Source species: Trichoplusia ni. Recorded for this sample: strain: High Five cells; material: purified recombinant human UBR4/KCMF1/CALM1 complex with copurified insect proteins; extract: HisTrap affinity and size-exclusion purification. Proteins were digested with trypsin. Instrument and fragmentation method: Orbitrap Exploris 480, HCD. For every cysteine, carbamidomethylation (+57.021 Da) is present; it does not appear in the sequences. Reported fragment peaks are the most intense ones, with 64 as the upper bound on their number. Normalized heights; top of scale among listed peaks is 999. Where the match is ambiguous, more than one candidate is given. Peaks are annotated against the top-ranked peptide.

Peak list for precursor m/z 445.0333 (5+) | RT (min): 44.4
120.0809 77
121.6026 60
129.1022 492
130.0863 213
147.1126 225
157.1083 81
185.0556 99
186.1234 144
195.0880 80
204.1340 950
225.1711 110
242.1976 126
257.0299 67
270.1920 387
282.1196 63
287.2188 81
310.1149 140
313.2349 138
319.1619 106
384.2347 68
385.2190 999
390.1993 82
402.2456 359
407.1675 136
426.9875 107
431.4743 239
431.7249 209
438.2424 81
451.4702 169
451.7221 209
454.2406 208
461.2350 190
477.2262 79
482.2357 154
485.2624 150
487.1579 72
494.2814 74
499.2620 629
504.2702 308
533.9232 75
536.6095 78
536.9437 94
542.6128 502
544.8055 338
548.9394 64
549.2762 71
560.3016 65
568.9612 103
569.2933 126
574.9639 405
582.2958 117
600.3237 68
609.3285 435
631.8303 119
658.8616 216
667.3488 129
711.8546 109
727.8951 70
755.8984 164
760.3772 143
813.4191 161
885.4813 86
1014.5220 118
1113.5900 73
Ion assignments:
  129.1022 y1-H2O
  130.0863 y1-NH3
  147.1126 y1
  186.1234 y2-H2O
  195.0880 internal-GH
  204.1340 y2
  242.1976 a2
  270.1920 b2
  310.1149 internal-N(deam)GH
  319.1619 y3
  385.2190 b3
  390.1993 y4
  407.1675 internal-PN(deam)GH
  461.2350 y5
  482.2357 b4-NH3
  485.2624 y14^3
  494.2814 y10^2
  499.2620 b4
  504.2702 y15^3
  542.6128 y16^3
  544.8055 y11^2
  560.3016 y6
  574.9639 y17^3
  600.3237 y12-H2O^2
  609.3285 y12^2
  658.8616 y13^2
  755.8984 y15^2
  813.4191 y16^2
Top candidate: RLDNPN(deam)GHVETSRAIVAADGK
Certainty: 0.95
Mods: deamidation on N6
Chemical formula: C92H153N31O33
Calculated mass: 2220.1247 Da
Matched intensity: 66%
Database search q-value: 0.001
Organism: Trichoplusia ni